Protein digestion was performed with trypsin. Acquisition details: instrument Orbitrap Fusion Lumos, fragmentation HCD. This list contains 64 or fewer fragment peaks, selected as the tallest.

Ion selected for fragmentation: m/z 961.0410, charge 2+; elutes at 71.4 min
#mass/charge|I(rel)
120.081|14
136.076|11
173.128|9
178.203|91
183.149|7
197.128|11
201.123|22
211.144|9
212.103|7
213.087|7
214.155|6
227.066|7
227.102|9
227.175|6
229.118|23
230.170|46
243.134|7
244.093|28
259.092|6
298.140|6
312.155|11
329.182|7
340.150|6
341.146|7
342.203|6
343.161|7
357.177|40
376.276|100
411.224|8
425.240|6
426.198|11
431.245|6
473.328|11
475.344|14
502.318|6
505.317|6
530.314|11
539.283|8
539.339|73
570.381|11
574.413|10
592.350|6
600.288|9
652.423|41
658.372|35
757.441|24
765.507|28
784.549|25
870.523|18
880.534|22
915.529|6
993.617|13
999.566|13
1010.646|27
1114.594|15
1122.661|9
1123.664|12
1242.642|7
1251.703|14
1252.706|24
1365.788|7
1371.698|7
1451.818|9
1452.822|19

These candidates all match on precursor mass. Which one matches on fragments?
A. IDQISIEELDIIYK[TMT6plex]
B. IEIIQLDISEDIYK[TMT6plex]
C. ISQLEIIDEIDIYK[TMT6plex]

Option A.

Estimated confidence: 99%
Peak identities:
- 136.076: immonium Y
- 201.123: a2+
- 229.118: b2+
- 230.170: intact tag
- 329.182: a3+
- 340.150: b3-NH3+
- 342.203: int(LDI)
- 357.177: b3+
- 376.276: y1+
- 539.283: b5-H2O+
- 539.339: y2+
- 652.423: y3+
- 765.507: y4+
- 880.534: y5+
- 993.617: y6+
- 1122.661: y7+
- 1123.664: y7+ iso1
- 1251.703: y8+
- 1451.818: y10+